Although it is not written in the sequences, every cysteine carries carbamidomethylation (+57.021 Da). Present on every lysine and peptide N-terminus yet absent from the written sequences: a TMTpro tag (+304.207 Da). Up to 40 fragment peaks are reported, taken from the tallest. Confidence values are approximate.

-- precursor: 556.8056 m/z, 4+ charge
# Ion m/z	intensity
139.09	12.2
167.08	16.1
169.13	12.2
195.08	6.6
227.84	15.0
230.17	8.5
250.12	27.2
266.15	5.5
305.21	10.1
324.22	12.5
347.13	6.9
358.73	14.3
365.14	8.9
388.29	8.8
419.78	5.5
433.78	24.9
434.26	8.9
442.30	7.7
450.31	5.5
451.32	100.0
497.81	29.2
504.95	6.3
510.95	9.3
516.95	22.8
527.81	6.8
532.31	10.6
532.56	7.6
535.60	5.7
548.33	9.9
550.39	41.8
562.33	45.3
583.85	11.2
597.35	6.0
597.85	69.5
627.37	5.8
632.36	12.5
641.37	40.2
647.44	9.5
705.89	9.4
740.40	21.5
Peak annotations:
mz,ion
305.21,whole tag
324.22,y3++
358.73,y4-H3PO4++
433.78,b2++
434.26,b1
451.32,y1
497.81,b3++
532.31,parent-H3PO4++++
532.56,parent-H3PO4++++ M+1
550.39,y2
562.33,b4++
597.85,b5++
632.36,b6-H2O++
641.37,b6++
647.44,y3
705.89,b7++
740.40,b8-H3PO4++
Candidate peptides:
#1 EKQEASES[Phospho]PVK (confidence 0.95)
Molecular formula: C75[13C]21H162N17[15N]6O33P | Backbone bonds with an ion: 10 of 10 | From protein: Forkhead box protein K2 (FOXK2, Q01167) | Protein positions: 163-173 | Protein's organism: Homo sapiens | Measured neutral mass: 2223.193 Da

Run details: The origin of the sample is Homo sapiens. The sample: method: TMTpro 18-plex, Orbitrap HCD MS2. Digestion: trypsin. The data were collected using HCD fragmentation.